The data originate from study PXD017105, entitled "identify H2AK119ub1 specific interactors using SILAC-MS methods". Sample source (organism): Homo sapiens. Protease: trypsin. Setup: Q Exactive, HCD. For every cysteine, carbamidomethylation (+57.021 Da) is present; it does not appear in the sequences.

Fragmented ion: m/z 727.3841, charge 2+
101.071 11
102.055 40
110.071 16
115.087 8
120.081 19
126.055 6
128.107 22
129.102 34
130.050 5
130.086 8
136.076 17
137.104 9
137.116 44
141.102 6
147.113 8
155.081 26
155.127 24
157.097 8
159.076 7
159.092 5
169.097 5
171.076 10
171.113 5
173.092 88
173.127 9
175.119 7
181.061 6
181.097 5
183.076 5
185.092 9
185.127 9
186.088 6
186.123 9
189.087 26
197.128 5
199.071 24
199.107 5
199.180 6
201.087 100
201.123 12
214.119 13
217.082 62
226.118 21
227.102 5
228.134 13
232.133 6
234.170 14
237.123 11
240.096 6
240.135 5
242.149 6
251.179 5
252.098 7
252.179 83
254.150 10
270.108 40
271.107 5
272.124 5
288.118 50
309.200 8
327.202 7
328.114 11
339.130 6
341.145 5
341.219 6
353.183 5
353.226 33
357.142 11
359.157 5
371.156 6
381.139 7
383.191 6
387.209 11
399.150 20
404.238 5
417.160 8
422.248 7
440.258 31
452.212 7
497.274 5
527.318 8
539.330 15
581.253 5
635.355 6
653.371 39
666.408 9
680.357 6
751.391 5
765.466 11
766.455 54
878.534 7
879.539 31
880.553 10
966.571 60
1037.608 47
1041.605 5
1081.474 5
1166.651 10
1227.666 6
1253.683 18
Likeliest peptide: AESEASLLNVSTPK(+8.01) [0.99]
Formula: C55[13C]6H104N14[15N]2O24; Intensity explained: 67%; Backbone bonds with an ion: 12 of 13; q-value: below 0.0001; Species: Homo sapiens
Fragment annotation: 102.055 Imm-E, 137.116 y1-H2O, 155.127 y1, 159.076 internal-AS, 171.076 internal-ST-H2O, 171.113 internal-TP-CO, 173.092 a2, 173.127 internal-SL-CO, 181.097 internal-TP-H2O, 183.076 b2-H2O, 186.123 internal-NV-CO, 189.087 internal-ST, 199.071 internal-ES-H2O, 199.107 internal-TP, 201.087 b2, 201.123 internal-SL, 214.119 internal-NV, 217.082 internal-ES, 228.134 internal-LN, 234.170 y2-H2O, 252.179 y2, 270.108 b3-H2O, 288.118 b3, 327.202 internal-LNV, 341.219 internal-LLN, 353.226 y3, 399.150 b4-H2O, 417.160 b4, 422.248 y4-H2O, 440.258 y4, 539.330 y5, 635.355 y6-H2O, 653.371 y6, 766.455 y7, 879.539 y8, 966.571 y9, 1037.608 y10, 1166.651 y11, 1253.683 y12